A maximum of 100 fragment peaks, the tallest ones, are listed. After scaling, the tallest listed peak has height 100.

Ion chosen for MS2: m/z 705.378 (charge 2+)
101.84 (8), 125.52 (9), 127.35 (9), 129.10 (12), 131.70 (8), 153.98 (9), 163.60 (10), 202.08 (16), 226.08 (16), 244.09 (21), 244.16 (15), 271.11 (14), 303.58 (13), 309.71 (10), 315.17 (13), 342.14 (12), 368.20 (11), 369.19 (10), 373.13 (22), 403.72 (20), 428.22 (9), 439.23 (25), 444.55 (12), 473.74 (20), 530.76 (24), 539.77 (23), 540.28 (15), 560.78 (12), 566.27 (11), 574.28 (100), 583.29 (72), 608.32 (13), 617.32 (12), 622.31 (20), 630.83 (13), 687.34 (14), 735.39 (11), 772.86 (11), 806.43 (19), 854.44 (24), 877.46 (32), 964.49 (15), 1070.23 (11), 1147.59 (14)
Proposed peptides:
1. ARHQELAASNSIL (prob. 99%)
Mods: none
Monoisotopic mass: 1408.7423 Da
Explained intensity: 55%
Bond coverage: 7 of 12
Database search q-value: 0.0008
Precursor neutral mass: 1408.741 Da
Peaks accounted for:
202.08	int SN
315.17	int NSI
368.20	b6^2
403.72	b7^2
439.23	b8^2
473.74	b9-H2O^2
530.76	b10-H2O^2
539.77	b10^2
574.28	b11-H2O^2
583.29	b11^2
622.31	b5
630.83	b12-H2O^2
735.39	b6
806.43	b7
877.46	b8
964.49	b9

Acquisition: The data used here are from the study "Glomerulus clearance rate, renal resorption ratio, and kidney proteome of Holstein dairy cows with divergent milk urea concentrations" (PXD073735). Origin (species): Bos taurus. The sample: strain: German Holstein; material: kidney cortex and medulla; medium: total mixed ration, 15% crude protein. Protein digestion was performed with trypsin. Instrument = Q Exactive HF.